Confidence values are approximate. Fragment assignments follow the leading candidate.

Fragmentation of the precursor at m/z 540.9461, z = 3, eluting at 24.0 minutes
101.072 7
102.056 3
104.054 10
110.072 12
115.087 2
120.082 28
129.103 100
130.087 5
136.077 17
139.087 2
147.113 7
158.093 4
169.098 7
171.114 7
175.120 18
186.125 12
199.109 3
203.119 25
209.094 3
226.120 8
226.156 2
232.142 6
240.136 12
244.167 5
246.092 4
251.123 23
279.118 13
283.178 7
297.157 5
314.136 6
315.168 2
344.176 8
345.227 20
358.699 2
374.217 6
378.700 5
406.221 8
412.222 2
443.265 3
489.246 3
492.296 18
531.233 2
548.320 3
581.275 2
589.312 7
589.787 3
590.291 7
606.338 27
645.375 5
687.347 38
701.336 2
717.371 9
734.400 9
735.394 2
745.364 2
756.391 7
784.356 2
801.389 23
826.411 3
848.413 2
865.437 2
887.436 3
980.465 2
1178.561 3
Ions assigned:
101.072: imm Q
102.056: imm E
104.054: imm M
120.082: imm F
158.093: y1-NH3
169.098: b2-NH3
175.120: y1
186.125: b2
297.157: b3-H2O
314.136: int PTD
315.168: b3
345.227: y3
378.700: b7 2+
443.265: b4
492.296: y4
581.275: y10-NH3 2+
589.312: y5-NH3
589.787: y10 2+
606.338: y5
717.371: y6-NH3
734.400: y6
756.391: b7
848.413: y7-NH3
865.437: y7
887.436: b8
980.465: y8
1178.561: y10
Rank 1: GKEKPTDMQNFGLR
Confidence in the match: 99%
Runners-up: none
Chemical formula: C69H113N21O22S
Calculated monoisotopic mass: 1619.8090 Da
Error: +4.6 ppm
Explained intensity: 37%
Bonds covered: 10 of 13
Measured neutral mass: 1619.816 Da
Residues the ladder does not order: G1-K2, P5-T6, G12-L13

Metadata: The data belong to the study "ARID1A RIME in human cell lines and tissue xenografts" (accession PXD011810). The origin of the sample is Homo sapiens. The study identifies chromatin-bound proteins interacting with ARID1A, BRG1 and estrogen receptor alpha in MCF7 breast cancer cells, and with estrogen receptor alpha in ER-positive patient-derived xenografts, using RIME (rapid immunoprecipitation mass spectrometry of endogenous proteins). IgG pull-downs serve as controls, and xenograft samples were quantified by TMT-multiplexed qPLEX-RIME. DSG and formaldehyde double crosslinking, chromatin isolation, antibody immunoprecipitation with Protein A Dynabeads, on-bead trypsin digestion, C18 cleanup; non-quantitative runs on Q Exactive HF with data-dependent top-10 HCD MS2. Sample details: treatment: BRG1 immunoprecipitation; extract: chromatin-bound proteins (RIME); method: Q Exactive HF, data-dependent MS2, label-free. Protease: trypsin. Fragmentation was done with HCD.